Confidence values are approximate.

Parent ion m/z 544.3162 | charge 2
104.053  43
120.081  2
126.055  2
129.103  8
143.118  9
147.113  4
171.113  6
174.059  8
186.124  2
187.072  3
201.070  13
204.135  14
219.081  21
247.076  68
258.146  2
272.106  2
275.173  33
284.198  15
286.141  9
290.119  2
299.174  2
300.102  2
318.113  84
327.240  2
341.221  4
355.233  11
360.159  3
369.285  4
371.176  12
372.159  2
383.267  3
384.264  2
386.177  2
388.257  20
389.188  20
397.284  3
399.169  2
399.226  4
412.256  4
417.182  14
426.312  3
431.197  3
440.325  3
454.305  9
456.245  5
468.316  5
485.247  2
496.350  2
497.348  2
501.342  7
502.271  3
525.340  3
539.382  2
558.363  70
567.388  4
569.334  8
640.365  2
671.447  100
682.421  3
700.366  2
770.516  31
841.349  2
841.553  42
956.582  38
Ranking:
* MDAVLGLIAGK (0.99)
Formula: C48H86N12O14S; Monoisotopic mass: 1086.6107 Da; Precursor error: +6.6 ppm; Share of listed intensity explained: 86%; Bond coverage: 10 of 10; Protein match: Uncharacterized protein (DVU_0851, Q72DS8); Residues: 11-21; Taxon: Nitratidesulfovibrio vulgaris; Neutral mass: 1086.618 Da; Residues the ladder does not order: none
Matched peaks:
104.053  43 Imm-M
120.081  2 unassigned
126.055  2 unassigned
129.103  8 y1-H2O
143.118  9 internal AV-CO
147.113  4 y1
171.113  6 internal AV
174.059  8 unassigned
186.124  2 y2-H2O
187.072  3 internal DA
201.070  13 unassigned
204.135  14 y2
219.081  21 a2
247.076  68 b2
258.146  2 y3-NH3
272.106  2 unassigned
275.173  33 y3
284.198  15 internal AVL
286.141  9 internal DAV
290.119  2 a3
299.174  2 unassigned
300.102  2 b3-H2O
318.113  84 b3
327.240  2 unassigned
341.221  4 internal AVLG
355.233  11 internal GLIA
360.159  3 unassigned
369.285  4 unassigned
371.176  12 unassigned
372.159  2 unassigned
383.267  3 internal VLGL
384.264  2 unassigned
386.177  2 unassigned
388.257  20 y4
389.188  20 a4
397.284  3 internal LGLI
399.169  2 b4-H2O
399.226  4 internal DAVL
412.256  4 unassigned
417.182  14 b4
426.312  3 unassigned
431.197  3 unassigned
440.325  3 unassigned
454.305  9 unassigned
456.245  5 unassigned
468.316  5 unassigned
485.247  2 unassigned
496.350  2 unassigned
497.348  2 unassigned
501.342  7 y5
502.271  3 unassigned
525.340  3 unassigned
539.382  2 unassigned
558.363  70 y6
567.388  4 unassigned
569.334  8 unassigned
640.365  2 unassigned
671.447  100 y7
682.421  3 unassigned
700.366  2 b7
770.516  31 y8
841.349  2 unassigned
841.553  42 y9
956.582  38 y10

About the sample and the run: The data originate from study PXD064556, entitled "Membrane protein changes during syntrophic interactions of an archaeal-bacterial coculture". Species listed for the study: Nitratidesulfovibrio vulgaris str. Hildenborough and Methanococcus maripaludis S2. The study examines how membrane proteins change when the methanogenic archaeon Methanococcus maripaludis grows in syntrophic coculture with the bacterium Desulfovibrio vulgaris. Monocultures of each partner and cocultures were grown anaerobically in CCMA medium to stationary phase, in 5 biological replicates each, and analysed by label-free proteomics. Experimental condition: material: whole cells; medium: CCMA medium, anaerobic, 37 °C; time: stationary phase. Peptides were generated by digestion with trypsin. Instrument used: Orbitrap Exploris 480. Fragmentation used: HCD.